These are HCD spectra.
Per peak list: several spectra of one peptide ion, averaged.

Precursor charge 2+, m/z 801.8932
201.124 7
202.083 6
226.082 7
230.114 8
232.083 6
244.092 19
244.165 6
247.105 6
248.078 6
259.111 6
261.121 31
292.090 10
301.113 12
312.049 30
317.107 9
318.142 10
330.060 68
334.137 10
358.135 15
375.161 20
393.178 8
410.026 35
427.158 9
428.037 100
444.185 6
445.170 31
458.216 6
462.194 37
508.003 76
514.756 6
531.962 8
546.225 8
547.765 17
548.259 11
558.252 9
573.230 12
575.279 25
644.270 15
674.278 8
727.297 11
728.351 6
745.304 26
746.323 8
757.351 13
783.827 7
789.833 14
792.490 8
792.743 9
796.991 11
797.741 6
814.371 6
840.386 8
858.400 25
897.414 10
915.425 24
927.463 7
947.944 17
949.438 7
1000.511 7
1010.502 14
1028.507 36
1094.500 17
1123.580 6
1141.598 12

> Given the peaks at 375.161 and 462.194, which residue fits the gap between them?
The match is serine (S): gap 87.033, residue mass 87.032.

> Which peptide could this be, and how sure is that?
{"TPSMEQAIGLLSGGNQ": "high, 99%"}

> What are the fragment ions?
462.194 y5, 1028.507 b10, 445.170 y5-NH3, 261.121 y2, 745.304 b7, 858.400 b8, 575.279 y6, 915.425 b9, 375.161 y4, 244.092 y2-NH3, 358.135 y4-NH3, 644.270 internal PSMEQA, 1010.502 b10-H2O, 573.230 internal PSMEQ, 1141.598 b11, 301.113 y3-NH3, 727.297 b7-H2O, 318.142 y3, 897.414 b9-H2O, 558.252 y6-NH3, 840.386 b8-H2O, 674.278 b6, 546.225 b5, 1000.511 a10, 202.083 internal SGG, 728.351 y8-NH3, 1123.580 b11-H2O, 444.185 y5-H2O

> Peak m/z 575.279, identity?
m/z 575.279 is y6: the last 6 residues (LSGGNQ), charge 1+.

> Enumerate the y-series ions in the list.
y2, y3, y4, y5 and y6.